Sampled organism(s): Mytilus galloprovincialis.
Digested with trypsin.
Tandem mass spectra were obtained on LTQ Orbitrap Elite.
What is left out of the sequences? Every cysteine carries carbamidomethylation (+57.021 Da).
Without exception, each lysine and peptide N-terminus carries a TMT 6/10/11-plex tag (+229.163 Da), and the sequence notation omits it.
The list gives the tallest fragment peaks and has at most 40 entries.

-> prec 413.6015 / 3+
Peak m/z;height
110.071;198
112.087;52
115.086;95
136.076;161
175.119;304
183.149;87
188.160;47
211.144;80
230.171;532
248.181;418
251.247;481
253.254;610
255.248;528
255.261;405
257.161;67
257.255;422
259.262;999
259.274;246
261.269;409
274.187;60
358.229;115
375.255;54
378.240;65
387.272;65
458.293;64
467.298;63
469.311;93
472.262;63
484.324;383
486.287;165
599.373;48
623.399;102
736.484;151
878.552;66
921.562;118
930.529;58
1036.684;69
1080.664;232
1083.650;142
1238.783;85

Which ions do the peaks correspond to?
175.12 -> y1 +R; 274.19 -> y2 +V; 387.27 -> y3 +I; 484.32 -> y4 +P; 358.23 -> b2 +AG; 486.29 -> b3 +Q; 599.37 -> b4 +L; 378.24 -> b5²⁺ +R; 257.16 -> y2-NH3; 467.30 -> y4-NH3; 623.40 -> y5-NH3; 736.48 -> y6-NH3; 921.56 -> y8-NH3; 458.29 -> a3; 1238.78 -> prec; 112.09 -> immonium R-NH3; 230.17 -> intact tag

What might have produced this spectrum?
AGQLRPIVR, 0.99

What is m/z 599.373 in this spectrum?
Peak m/z 599.373 -> b4: the first 4 residues (AGQL), charge 1+.

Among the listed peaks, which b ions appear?
b2, b3, b4 and b5.

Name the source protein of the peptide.
60S ribosomal protein L13 (MGAL_10B004683, A0A8B6C827), residues 52 to 60.

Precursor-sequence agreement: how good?
The computed m/z is 413.6013; the error is therefore +0.4 ppm.